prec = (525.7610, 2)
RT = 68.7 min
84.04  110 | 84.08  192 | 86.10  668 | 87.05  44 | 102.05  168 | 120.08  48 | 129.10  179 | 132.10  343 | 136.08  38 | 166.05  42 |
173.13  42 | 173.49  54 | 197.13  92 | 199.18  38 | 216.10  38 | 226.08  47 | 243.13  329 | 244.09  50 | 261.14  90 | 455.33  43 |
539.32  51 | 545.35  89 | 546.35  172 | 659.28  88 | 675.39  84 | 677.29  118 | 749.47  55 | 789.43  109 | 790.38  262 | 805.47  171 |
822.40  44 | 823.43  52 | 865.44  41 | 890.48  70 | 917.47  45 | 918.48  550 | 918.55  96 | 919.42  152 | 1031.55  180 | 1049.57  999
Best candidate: SQM[+15.9949]QSVIEL - 99%
Mods: oxidation on M3 | Formula: C43H75N11O17S | Calculated monoisotopic mass: 1049.5063 Da | Mass error: +1.1 ppm | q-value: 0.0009 | Source protein: Isoleucine--tRNA ligase, cytoplasmic (IARS1, P41252) | Residues the ladder does not order: S1-Q2, M3-V6
What each peak is:
mz,ion
84.04,imm. E-H2O
86.10,imm. L/I
102.05,imm. E
132.10,y1+
216.10,b2+
243.13,y2-H2O+
261.14,y2+
659.28,b6-H2O+
677.29,b6+
790.38,b7+
919.42,b8+

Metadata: Origin (species): Homo sapiens. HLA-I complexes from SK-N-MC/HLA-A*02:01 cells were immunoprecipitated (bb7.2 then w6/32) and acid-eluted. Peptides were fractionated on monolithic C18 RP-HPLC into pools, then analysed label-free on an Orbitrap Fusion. Experimental condition: run type: fraction series; strain: SK-N-MC expressing HLA-A*02:01; material: cells; health: Ewing sarcoma; treatment: untreated; extract: HLA class I peptides (bb7.2 immunoprecipitation); fraction: 4. No protease was used to prepare these peptides. Instrument used: Orbitrap Fusion.